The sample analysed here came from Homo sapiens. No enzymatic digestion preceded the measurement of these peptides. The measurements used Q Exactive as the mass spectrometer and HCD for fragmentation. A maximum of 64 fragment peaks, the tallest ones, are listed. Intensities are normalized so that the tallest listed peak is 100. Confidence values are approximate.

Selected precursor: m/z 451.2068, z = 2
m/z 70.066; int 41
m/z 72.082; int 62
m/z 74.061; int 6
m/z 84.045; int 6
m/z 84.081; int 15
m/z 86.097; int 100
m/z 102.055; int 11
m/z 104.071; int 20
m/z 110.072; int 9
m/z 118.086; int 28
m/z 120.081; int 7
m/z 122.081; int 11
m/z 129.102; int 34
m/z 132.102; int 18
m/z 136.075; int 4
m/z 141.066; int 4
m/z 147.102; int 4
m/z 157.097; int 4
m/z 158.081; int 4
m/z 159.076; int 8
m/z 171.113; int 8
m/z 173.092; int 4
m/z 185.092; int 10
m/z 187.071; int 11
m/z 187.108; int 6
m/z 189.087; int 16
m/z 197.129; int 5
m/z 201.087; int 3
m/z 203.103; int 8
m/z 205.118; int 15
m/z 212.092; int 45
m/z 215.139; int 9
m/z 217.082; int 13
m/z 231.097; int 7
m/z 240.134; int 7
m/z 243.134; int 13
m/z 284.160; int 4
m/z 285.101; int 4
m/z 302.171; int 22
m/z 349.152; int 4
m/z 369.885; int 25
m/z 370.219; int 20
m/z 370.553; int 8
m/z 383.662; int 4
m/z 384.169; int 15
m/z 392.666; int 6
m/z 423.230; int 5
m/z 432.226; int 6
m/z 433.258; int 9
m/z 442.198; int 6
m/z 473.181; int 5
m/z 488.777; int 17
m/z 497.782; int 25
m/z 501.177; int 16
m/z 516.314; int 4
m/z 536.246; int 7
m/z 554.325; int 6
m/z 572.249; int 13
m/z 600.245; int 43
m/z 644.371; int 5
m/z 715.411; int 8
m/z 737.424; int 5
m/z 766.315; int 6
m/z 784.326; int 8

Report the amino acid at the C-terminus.
Valine, written V.

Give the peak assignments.
118.086 [y1], 205.118 [y2], 302.171 [y3], 217.082 [b2], 501.177 [b4], 600.245 [b5], 349.152 [b6++], 784.326 [b7], 392.666 [b7++], 187.108 [y2-H2O], 284.160 [y3-H2O], 536.246 [b5-CH4SO], 766.315 [b7-H2O], 383.662 [b7-H2O++], 189.087 [a2], 473.181 [a4], 572.249 [a5], 442.198 [prec-H2O++], 384.169 [int. M[+15.9949]HV], 70.066 [immonium P], 72.082 [immonium V], 84.045 [immonium E-H2O], 102.055 [immonium E], 110.072 [immonium H]

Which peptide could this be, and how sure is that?
SEM[+15.9949]HVPSV
Confidence: 99%
Could also be: none found